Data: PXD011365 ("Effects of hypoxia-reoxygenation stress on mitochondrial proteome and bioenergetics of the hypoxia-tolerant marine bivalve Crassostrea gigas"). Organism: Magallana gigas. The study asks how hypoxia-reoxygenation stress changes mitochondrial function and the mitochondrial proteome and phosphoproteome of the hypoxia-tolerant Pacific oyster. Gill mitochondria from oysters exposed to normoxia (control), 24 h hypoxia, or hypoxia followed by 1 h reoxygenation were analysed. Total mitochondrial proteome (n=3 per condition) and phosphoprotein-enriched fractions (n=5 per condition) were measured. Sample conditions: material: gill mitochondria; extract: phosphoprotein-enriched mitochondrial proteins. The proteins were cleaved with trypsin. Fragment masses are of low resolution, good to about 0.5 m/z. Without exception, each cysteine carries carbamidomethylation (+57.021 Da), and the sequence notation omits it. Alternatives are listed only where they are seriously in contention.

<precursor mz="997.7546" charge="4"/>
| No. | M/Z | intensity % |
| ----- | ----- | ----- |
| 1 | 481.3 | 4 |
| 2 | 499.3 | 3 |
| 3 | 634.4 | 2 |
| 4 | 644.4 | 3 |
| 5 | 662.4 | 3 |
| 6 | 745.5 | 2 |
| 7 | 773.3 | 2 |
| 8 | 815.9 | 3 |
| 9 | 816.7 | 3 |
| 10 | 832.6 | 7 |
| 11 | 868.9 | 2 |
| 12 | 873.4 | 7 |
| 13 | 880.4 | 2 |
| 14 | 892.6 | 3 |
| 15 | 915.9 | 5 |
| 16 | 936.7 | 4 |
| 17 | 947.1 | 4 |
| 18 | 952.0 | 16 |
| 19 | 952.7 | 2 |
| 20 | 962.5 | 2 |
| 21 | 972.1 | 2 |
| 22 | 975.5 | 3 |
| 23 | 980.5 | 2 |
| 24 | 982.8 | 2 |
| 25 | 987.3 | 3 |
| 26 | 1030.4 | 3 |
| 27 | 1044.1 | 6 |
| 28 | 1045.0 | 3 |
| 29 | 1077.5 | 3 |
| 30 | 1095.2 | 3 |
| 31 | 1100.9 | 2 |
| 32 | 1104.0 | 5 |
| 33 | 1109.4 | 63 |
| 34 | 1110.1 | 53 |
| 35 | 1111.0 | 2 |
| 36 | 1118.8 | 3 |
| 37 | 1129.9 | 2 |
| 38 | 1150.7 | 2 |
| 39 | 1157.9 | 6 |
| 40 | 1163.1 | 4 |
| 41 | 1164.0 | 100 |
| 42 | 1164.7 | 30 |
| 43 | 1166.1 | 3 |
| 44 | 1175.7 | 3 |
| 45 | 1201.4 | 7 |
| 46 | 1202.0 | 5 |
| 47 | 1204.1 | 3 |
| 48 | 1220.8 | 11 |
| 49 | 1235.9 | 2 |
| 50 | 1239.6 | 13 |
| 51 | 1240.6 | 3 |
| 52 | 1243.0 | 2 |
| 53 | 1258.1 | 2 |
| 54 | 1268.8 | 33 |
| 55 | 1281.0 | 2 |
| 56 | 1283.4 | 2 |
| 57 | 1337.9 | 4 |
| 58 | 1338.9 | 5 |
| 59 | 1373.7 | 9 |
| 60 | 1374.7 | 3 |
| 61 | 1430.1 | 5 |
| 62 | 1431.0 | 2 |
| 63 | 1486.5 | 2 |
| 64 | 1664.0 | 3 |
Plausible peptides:
1. ALSGGIYPVSAILANDEVMLTIKPGEHGSTYGGN[+0.9840]PLGCK (unlikely)
2. ALSGGIYPVSAILAN[+0.9840]DEVMLTIKPGEHGSTYGGNPLGCK (unlikely)
Positional isomers that this scan does not fully resolve.
Marked peaks under the best match:
b6-18	481.3
b6	499.3
b7-18	644.4
b7	662.4
y17^2+	880.4
b19^2+	952.0
y21^2+	1109.4
y33^3+	1164.0
y35^3+	1220.8
y36^3+	1239.6
y37^3+	1268.8
y26^2+	1373.7
y27^2+	1430.1
y32^2+	1664.0